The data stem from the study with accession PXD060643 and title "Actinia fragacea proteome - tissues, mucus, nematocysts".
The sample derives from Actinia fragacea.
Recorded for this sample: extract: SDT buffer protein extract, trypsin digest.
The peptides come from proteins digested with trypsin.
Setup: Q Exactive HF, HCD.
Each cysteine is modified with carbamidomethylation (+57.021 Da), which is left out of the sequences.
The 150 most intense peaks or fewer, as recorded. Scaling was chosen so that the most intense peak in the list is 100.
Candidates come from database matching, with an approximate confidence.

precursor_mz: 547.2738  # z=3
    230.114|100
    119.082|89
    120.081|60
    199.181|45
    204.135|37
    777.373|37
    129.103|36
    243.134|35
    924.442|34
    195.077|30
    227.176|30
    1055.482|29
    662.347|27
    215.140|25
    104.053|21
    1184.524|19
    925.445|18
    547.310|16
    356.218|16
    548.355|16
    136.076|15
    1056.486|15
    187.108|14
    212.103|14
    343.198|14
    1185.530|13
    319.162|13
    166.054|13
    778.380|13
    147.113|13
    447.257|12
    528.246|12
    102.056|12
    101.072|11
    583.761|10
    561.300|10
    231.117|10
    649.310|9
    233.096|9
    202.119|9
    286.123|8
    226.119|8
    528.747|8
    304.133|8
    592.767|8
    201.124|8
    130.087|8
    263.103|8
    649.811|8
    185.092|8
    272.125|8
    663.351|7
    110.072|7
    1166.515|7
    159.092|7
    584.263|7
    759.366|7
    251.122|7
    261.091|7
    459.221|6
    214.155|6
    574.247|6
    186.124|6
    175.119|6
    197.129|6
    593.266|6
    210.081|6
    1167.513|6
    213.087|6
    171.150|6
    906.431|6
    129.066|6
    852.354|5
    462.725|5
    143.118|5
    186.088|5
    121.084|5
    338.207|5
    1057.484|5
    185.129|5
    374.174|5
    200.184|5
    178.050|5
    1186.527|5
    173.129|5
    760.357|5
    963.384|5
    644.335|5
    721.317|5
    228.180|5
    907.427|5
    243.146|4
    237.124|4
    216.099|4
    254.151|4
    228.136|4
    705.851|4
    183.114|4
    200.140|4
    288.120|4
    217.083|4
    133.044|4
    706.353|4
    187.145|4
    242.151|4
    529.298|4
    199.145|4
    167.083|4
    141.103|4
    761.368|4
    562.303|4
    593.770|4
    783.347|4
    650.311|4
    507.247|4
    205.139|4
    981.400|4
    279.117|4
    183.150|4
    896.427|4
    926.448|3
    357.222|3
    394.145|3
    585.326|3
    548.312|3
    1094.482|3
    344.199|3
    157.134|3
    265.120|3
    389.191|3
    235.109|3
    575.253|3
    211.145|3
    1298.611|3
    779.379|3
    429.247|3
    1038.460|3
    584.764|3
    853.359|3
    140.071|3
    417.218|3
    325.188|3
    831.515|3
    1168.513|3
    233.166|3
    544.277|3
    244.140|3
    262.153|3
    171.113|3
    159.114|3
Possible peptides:
* TQILEMFDTNKDGK: confident
PTMs: none | Formula: C70H114N18O25S | Intensity explained: 70% | Bond coverage: 12 of 13 | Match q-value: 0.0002 | Protein match: Calbindin-32-like isoform X1 (LOC116306424, A0A6P8J2P9) | Location: 243-256 | Order taken from the database: T1-Q2
Matched peaks:
101.072 → immonium Q
102.056 → immonium E
104.053 → immonium M
120.081 → immonium F
121.084 → immonium F isotope
129.103 → y1-18
130.087 → y1-17
147.113 → y1
186.124 → y2-18
187.108 → y2-17
199.181 → int IL-28
200.184 → int IL-28 isotope
202.119 → a2
204.135 → y2
205.139 → y2 isotope
212.103 → b2-18
213.087 → b2-17
214.155 → int QI-28
215.140 → int LE-28
216.099 → int TN
217.083 → int DT
227.176 → int IL
228.180 → int IL isotope
230.114 → b2
231.117 → b2 isotope
233.096 → int EM-28
235.109 → int FD-28
242.151 → int QI
243.134 → int LE
243.146 → int NK
244.140 → int LE isotope
251.122 → int MF-28
261.091 → int EM
263.103 → int FD
279.117 → int MF
319.162 → y3
325.188 → b3-18
338.207 → int ILE-18
343.198 → b3
344.199 → b3 isotope
356.218 → int ILE
357.222 → int ILE isotope
374.174 → int LEM
389.191 → y7^2
394.145 → int MFD
429.247 → y4-18
447.257 → y4
459.221 → int DTNK
462.725 → y8^2
528.246 → y9^2
528.747 → y9^2 isotope
544.277 → y5-17
561.300 → y5
562.303 → y5 isotope
583.761 → y10-18^2
584.263 → y10-18^2 isotope
584.764 → y10-18^2 2nd isotope
585.326 → b5
592.767 → y10^2
593.266 → y10^2 isotope
593.770 → y10^2 2nd isotope
644.335 → y6-18
649.310 → y11^2
649.811 → y11^2 isotope
650.311 → y11^2 2nd isotope
662.347 → y6
663.351 → y6 isotope
705.851 → y12^2
706.353 → y12^2 isotope
759.366 → y7-18
777.373 → y7
778.380 → y7 isotope
779.379 → y7 2nd isotope
906.431 → y8-18
907.427 → y8-18 isotope
924.442 → y8
925.445 → y8 isotope
926.448 → y8 2nd isotope
1038.460 → y9-17
1055.482 → y9
1056.486 → y9 isotope
1057.484 → y9 2nd isotope
1166.515 → y10-18
1167.513 → y10-18 isotope
1168.513 → y10-18 2nd isotope
1184.524 → y10
1185.530 → y10 isotope
1186.527 → y10 2nd isotope